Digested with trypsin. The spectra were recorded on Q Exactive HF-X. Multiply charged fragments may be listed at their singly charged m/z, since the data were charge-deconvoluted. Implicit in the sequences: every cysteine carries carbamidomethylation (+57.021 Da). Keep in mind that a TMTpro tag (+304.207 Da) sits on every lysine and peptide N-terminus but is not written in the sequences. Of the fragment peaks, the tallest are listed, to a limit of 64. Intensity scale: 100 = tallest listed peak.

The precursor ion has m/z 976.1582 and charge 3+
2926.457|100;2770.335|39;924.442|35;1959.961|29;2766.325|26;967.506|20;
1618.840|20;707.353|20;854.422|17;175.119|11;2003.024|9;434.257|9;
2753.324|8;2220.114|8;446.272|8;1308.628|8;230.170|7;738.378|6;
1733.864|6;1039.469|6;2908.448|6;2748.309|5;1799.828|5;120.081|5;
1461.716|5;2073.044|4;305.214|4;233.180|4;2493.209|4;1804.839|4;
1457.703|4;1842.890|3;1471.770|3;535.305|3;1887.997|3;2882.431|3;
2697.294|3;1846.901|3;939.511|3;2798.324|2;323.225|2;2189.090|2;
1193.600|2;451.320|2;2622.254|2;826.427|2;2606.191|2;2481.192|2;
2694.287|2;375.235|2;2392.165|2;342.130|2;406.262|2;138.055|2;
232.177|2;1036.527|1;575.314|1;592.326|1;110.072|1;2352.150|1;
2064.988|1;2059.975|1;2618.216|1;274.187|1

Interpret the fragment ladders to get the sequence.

The neutral mass calculated from the precursor m/z 976.1582 and charge 3+ is 2925.453 Da.

y series read C-terminus first; origin at water plus a proton (19.018):
y1 175.119: +156.101 = R
y2 274.187: +99.068 = V
y3 375.235: +101.048 = T
y4 446.272: +71.037 = A
y5 575.314: +129.042 = E
y6 738.378: +163.064 = Y
y ion 924.442: +186.064 = perhaps W, or A + D, or E + G (order unknown)
y ion 1039.469: +115.027 = D
y ion 1471.770: +432.301 = K(+304.21)
y ion 1618.840: +147.070 = F
y ion 1733.864: +115.024 = D
y ion 1959.961: +226.097 = perhaps E + P (order unknown)
y ion 2073.044: +113.083 = L/I
y ion 2220.114: +147.070 = F
y ion 2392.165: +172.051 = perhaps D + G (order unknown)
y ion 2493.209: +101.044 = T
What remains between the final y ion and the whole peptide (MH+)? 433.25 = E with the terminal +304.21

b series | from N-terminus | start H+ (1.007):
b1 434.257: +433.250 = E with the terminal +304.21
b2 535.305: +101.048 = T
b3 592.326: +57.021 = G
b4 707.353: +115.027 = D
b5 854.422: +147.069 = F
b6 967.506: +113.084 = L/I
b8 1193.600: +226.094 = perhaps E + P (order unknown)
b9 1308.628: +115.028 = D
b11 1887.997: +579.369 = perhaps F + K(+304.21) (order unknown)
b12 2003.024: +115.027 = D
b ion 2189.090: +186.066 = perhaps W, or A + D, or E + G (order unknown)
b ion 2352.150: +163.060 = Y
b ion 2481.192: +129.042 = E

Reading, N- to C-terminus: ETGDFL(226.094 Da)DFKD(186.066 Da)YEATVR (unresolved stretches are given as masses). Leu and Ile weigh the same, so both are written L.

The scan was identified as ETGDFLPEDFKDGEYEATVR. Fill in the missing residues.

- PE: calculated 226.095, observed 226.094
- GE: calculated 186.064, observed 186.066
Total: 2925.453 Da calculated, 2925.453 Da from the precursor.

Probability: 0.99
Peak annotations: y1 175.119; y2 274.187; y3 375.235; y4 446.272; y5 575.314; y6 738.378; y8 924.442; y9 1039.469; y10 1471.770; y11 1618.840; y12 1733.864; y14 1959.961; y15 2073.044; y16 2220.114; y18 2392.165; y19 2493.209; b1 434.257; b2 535.305; b3 592.326; b4 707.353; b5 854.422; b6 967.506; b8 1193.600; b9 1308.628; b11 1887.997; b12 2003.024; b14 2189.090; b15 2352.150; b16 2481.192; a1 406.262; a5 826.427; a6 939.511; parent 2926.457; int. PED 342.130; int. PEDFKD 1036.527; imm. F 120.081; whole tag 305.214